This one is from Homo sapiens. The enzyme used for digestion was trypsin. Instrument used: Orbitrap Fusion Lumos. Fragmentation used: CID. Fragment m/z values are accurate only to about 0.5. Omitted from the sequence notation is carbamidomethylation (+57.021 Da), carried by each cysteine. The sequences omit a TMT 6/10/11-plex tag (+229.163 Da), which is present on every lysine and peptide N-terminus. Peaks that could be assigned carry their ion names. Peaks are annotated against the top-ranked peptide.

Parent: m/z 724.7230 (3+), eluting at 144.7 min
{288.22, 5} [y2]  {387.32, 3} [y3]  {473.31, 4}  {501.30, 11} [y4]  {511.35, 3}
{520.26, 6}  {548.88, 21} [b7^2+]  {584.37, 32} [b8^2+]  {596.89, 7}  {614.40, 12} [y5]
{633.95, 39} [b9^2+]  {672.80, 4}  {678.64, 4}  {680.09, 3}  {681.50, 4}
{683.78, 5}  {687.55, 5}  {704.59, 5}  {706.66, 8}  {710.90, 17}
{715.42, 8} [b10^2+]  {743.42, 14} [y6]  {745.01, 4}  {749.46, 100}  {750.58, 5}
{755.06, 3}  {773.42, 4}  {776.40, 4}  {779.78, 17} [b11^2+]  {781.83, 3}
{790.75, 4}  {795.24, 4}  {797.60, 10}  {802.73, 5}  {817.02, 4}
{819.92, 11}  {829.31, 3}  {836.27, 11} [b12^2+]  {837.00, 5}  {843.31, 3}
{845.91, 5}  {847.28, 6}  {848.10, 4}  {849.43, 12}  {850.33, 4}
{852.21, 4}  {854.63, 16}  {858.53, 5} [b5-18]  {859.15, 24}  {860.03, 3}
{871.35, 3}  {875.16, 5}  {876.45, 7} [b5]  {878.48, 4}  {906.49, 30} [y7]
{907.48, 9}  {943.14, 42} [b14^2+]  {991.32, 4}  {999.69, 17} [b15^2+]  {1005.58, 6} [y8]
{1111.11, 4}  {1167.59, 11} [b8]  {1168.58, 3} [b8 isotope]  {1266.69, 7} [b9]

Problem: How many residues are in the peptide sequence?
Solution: 16 amino acid residues.

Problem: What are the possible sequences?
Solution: ELFEQYGAVYEINVLR
Confidence: 99%
Close rivals: -

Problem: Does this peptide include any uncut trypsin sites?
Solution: Missed sites: 0.

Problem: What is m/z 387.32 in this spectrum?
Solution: The peak at m/z 387.32 is y3: the last 3 residues (VLR), charge 1+.

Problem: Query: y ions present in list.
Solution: y2, y3, y4, y5, y6, y7 and y8.